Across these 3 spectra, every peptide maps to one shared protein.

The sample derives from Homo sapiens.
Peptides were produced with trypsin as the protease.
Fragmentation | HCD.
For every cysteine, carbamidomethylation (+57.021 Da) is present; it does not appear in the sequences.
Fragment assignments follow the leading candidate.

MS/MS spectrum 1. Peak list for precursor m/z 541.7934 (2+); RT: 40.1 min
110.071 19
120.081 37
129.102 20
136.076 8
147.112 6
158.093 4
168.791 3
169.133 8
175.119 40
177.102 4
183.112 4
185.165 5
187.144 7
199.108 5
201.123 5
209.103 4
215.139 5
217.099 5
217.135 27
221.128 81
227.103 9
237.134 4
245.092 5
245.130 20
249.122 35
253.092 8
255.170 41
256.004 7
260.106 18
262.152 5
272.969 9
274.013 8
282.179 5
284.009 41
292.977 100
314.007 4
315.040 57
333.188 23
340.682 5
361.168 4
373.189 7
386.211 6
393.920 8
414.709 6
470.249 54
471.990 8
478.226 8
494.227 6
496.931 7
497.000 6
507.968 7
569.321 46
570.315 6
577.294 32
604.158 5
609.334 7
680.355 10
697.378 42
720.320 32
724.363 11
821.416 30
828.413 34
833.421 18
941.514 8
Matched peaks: y1 = 175.119; y2 = 262.152; y3 = 333.188; y4 = 470.249; y5 = 569.321; y6 = 697.378; y7 = 828.413; y7²⁺ = 414.709; y8 = 941.514; b2 = 255.170; b3 = 386.211; y1-NH3 = 158.093; y6-NH3 = 680.355; y6-NH3²⁺ = 340.682; int LMQ = 373.189; imm(H) = 110.071
ID: (ac)-VLMQVHASR (prob. 0.99)

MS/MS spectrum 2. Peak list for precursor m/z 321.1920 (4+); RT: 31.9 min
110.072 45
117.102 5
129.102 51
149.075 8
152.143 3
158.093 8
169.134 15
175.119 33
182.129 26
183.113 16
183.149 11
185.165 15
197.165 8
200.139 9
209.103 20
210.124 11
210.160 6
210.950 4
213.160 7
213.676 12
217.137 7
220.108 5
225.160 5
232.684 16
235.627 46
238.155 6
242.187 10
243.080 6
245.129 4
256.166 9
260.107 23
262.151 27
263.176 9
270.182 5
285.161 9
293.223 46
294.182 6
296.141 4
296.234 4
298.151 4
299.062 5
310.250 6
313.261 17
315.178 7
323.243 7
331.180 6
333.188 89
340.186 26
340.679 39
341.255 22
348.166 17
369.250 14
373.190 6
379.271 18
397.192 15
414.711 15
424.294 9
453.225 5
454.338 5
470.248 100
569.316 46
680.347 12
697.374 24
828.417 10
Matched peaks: y1 = 175.119; y2 = 262.151; y3 = 333.188; y4 = 470.248; y4²⁺ = 235.627; y5 = 569.316; y5²⁺ = 285.161; y6 = 697.374; y7 = 828.417; y7²⁺ = 414.711; b2 = 242.187; b3 = 341.255; b4 = 454.338; y1-NH3 = 158.093; y3-H2O = 315.178; y4-NH3 = 453.225; y6-NH3 = 680.347; y6-H2O²⁺ = 340.186; y6-NH3²⁺ = 340.679; b2-NH3 = 225.160; b3-H2O = 323.243; a3 = 313.261; int VL-CO = 185.165; int HA = 209.103; int VL = 213.160; int MQ = 260.107; int LMQ = 373.190; imm(H) = 110.072
ID: LKVLMQVHASR (prob. 0.99)

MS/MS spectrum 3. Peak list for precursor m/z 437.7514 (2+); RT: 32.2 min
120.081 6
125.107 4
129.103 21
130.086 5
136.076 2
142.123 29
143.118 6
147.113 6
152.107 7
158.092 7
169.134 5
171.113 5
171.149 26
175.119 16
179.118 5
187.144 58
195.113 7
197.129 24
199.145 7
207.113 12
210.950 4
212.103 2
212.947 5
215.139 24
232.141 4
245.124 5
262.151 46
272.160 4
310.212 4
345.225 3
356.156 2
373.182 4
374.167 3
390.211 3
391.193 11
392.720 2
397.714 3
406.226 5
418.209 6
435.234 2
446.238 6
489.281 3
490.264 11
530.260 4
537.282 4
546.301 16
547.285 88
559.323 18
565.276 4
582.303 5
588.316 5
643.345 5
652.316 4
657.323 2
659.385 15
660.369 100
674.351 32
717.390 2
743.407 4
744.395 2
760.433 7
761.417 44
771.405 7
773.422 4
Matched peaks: y1 = 175.119; y2 = 262.151; y3 = 391.193; y4 = 490.264; y5 = 547.285; y6 = 660.369; y7 = 761.417; b2 = 215.139; y1-NH3 = 158.092; y2-NH3 = 245.124; y3-H2O = 373.182; y3-NH3 = 374.167; y5-NH3 = 530.260; y6-NH3 = 643.345; y7-H2O = 743.407; y7-NH3 = 744.395; b2-H2O = 197.129; b3-H2O = 310.212; a2 = 187.144; int LG-CO = 143.118; int LG = 171.113; int TLG = 272.160
ID: ITLGVQ(deam)SR (prob. 0.99)

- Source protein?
  Mitochondrial adenyl nucleotide antiporter SLC25A25 (SLC25A25, Q6KCM7).

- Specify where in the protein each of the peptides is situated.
  LKVLMQVHASR (210-220), VLMQVHASR (212-220), ITLGVQSR (462-469).

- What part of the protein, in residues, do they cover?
  19 of 469 residues; coverage 4%.